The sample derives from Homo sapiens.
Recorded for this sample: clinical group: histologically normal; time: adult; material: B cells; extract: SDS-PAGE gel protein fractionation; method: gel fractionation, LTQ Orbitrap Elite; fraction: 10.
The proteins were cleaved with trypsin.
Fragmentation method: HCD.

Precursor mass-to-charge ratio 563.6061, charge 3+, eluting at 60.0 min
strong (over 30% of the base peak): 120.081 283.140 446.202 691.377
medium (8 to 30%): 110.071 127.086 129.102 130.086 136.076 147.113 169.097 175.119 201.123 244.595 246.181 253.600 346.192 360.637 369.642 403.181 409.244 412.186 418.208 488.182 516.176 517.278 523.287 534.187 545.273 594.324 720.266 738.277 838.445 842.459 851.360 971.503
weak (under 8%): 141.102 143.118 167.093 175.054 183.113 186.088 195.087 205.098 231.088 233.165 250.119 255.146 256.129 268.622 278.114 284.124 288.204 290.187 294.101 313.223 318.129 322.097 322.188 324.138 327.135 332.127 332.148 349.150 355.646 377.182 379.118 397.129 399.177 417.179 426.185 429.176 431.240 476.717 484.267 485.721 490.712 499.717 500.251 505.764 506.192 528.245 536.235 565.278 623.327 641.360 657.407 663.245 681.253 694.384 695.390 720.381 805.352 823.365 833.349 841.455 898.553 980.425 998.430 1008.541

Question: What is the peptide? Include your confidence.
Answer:
1. [+42.0106]-C[+57.0215]HGHFGLFPANYVK (confidence 99%)

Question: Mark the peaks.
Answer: 110.071 -> imm. H; 120.081 -> imm. F; 129.102 -> y1-18; 130.086 -> y1-17; 136.076 -> imm. Y; 141.102 -> int PA-28; 147.113 -> y1; 167.093 -> int HG-28; 169.097 -> int PA; 175.054 -> a1; 186.088 -> int AN; 195.087 -> int HG; 205.098 -> int FG; 246.181 -> y2; 250.119 -> int NY-28; 278.114 -> int NY; 283.140 -> int PAN; 322.097 -> b2-18; 332.127 -> b5-18^2; 332.148 -> int HGH; 346.192 -> y6^2; 349.150 -> int ANY; 360.637 -> b6-18^2; 369.642 -> b6^2; 377.182 -> int NYV; 379.118 -> b3-18; 397.129 -> b3; 399.177 -> int GHFG; 409.244 -> y3; 417.179 -> b7-18^2; 426.185 -> b7^2; 446.202 -> int PANY; 490.712 -> b8-18^2; 499.717 -> b8^2; 506.192 -> a4; 516.176 -> b4-18; 523.287 -> y4; 534.187 -> b4; 545.273 -> int PANYV; 594.324 -> y5; 663.245 -> b5-18; 681.253 -> b5; 691.377 -> y6; 720.266 -> b6-18; 738.277 -> b6; 823.365 -> a7; 833.349 -> b7-18; 838.445 -> y7; 851.360 -> b7; 980.425 -> b8-18; 998.430 -> b8; 1008.541 -> y9

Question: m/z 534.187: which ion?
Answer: The ion observed at m/z 534.187 is b4. It represents the first 4 residues (CHGH), charge 1+.

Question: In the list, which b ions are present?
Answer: b3, b4, b5, b6, b7 and b8.